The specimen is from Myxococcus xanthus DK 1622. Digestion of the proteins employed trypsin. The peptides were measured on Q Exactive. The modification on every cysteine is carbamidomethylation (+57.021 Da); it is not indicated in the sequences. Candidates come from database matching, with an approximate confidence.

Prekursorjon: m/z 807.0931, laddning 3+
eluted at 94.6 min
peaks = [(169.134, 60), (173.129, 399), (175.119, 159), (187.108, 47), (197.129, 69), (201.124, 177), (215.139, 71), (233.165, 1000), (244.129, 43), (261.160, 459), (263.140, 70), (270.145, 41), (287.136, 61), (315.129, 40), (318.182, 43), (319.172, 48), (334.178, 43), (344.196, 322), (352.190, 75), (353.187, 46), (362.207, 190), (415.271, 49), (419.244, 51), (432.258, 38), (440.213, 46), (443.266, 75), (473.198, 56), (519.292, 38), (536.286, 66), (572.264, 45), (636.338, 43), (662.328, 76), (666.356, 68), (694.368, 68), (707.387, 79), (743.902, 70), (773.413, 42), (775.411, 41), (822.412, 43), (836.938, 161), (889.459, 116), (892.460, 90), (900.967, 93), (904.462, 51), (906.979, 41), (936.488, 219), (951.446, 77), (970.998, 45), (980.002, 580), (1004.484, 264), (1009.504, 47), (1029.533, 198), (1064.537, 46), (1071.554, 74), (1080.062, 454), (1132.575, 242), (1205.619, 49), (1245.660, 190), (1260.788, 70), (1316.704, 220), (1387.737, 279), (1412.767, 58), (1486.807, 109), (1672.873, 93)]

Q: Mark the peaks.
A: a(2) 233.165; y(18)²⁺ 980.002; b(2) 261.160; y(20)²⁺ 1080.062; int. TV-CO 173.129; b(3)-H2O 344.196; y(12) 1387.737; y(8) 1004.484; y(9) 1132.575; y(11) 1316.704; b(18)²⁺ 936.488; y(19)²⁺ 1029.533; b(3) 362.207; y(10) 1245.660; int. TV 201.124; y(15)²⁺ 836.938; y(1) 175.119; y(7) 889.459; y(13) 1486.807; y(15) 1672.873; y(16)²⁺ 900.967; y(16)-NH3²⁺ 892.460; y(5) 662.328; b(4)-H2O 443.266; y(20)-NH3²⁺ 1071.554; int. IT 215.139; y(13)²⁺ 743.902; int. IT-H2O 197.129; y(12)²⁺ 694.368; int. SAQ 287.136; y(3) 419.244; int. VS 187.108; y(18)-H2O²⁺ 970.998; int. KD 244.129; y(6) 775.411; int. QGE 315.129

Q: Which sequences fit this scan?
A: FITVSAQGEVAALKDNINEMIR
Conf.: almost certain, 99%
Competing matches: none found

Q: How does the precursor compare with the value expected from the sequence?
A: -0.1 ppm, based on a calculated m/z of 807.0932.

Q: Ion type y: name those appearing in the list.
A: y1, y3, y5, y6, y7, y8, y9, y10, y11, y12, y13, y15, y16, y18, y19 and y20.

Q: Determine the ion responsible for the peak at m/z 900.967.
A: At m/z 900.967 the ion is y(16)²⁺, which denotes the last 16 residues (QGEVAALKDNINEMIR), charge 2+.

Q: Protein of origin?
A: histidine kinase (MXAN_0712, Q1DEE3), residues 974 to 995.